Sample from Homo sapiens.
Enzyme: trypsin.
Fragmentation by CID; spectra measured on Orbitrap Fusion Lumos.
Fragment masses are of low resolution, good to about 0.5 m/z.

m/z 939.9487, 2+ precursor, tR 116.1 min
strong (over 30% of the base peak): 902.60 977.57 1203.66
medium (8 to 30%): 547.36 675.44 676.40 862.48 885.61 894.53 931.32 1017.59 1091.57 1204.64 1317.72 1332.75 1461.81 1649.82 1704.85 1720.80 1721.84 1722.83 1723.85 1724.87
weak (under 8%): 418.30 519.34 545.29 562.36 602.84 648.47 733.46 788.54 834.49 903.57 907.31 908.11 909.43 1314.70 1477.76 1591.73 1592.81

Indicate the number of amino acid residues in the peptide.
14 residues in total.

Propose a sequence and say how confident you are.
[TMT6plex]-GMEEGEDNLLC[Carbamidomethyl]NLR [very high]

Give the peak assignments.
418.30 -> b2, 519.34 -> a3, 545.29 -> y4-NH3, 547.36 -> b3, 562.36 -> y4, 648.47 -> a4, 675.44 -> y5, 676.40 -> b4, 733.46 -> b5, 788.54 -> y6, 834.49 -> a6, 862.48 -> b6, 885.61 -> y7-NH3, 902.60 -> y7, 903.57 -> y7 iso1, 931.32 -> prec-H2O++, 977.57 -> b7, 1017.59 -> y8, 1091.57 -> b8, 1203.66 -> y10, 1204.64 -> b9, 1314.70 -> y11-H2O, 1317.72 -> b10, 1332.75 -> y11, 1461.81 -> y12, 1477.76 -> b11, 1591.73 -> b12, 1592.81 -> y13, 1704.85 -> b13

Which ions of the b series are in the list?
b2, b3, b4, b5, b6, b7, b8, b9, b10, b11, b12 and b13.

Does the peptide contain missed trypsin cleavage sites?
Zero.

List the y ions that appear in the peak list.
y4, y5, y6, y7, y8, y10, y11, y12 and y13.